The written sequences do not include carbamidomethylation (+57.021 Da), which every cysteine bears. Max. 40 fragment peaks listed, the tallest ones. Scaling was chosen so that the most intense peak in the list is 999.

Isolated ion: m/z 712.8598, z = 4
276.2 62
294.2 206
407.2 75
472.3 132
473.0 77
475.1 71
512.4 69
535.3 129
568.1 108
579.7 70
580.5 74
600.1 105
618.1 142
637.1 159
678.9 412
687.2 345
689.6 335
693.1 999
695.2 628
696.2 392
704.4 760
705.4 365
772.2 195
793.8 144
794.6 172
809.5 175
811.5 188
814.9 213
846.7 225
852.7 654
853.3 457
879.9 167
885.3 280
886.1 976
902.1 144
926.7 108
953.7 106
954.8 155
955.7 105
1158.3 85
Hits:
1. GHVLQFEWHQNSLLTN(+0.98)THPNFLSK [low, 40%]
2. GHVLQFEWHQN(+0.98)SLLTNTHPNFLSK [very low, 35%]
3. GHVLQFEWHQ(+0.98)NSLLTNTHPNFLSK [very low, 15%]
The fragments leave the site open.
Peak annotations (best match):
276.2 62 b3-H2O
294.2 206 b3
407.2 75 b4
472.3 132 y8²⁺
473.0 77 ?
475.1 71 ?
512.4 69 ?
535.3 129 b5
568.1 108 b9²⁺
579.7 70 ?
580.5 74 y10²⁺
600.1 105 ?
618.1 142 y16³⁺
637.1 159 y11²⁺
678.9 412 ?
687.2 345 ?
689.6 335 ?
693.1 999 y12²⁺
695.2 628 ?
696.2 392 ?
704.4 760 ?
705.4 365 ?
772.2 195 y19³⁺
793.8 144 y14²⁺
794.6 172 ?
809.5 175 ?
811.5 188 b7
814.9 213 y20³⁺
846.7 225 ?
852.7 654 y21³⁺
853.3 457 ?
879.9 167 ?
885.3 280 ?
886.1 976 ?
902.1 144 ?
926.7 108 y16²⁺
953.7 106 b16²⁺
954.8 155 ?
955.7 105 ?
1158.3 85 ?

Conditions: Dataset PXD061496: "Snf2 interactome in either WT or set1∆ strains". Species of origin: Saccharomyces cerevisiae. Sample details: material: Snf2-GFP affinity purification; extract: GFP nanobody pull-down, in-gel trypsin digest. Protease for the digest: trypsin. Instrument: Orbitrap Fusion. The fragment scans are low resolution (about ±0.5 m/z).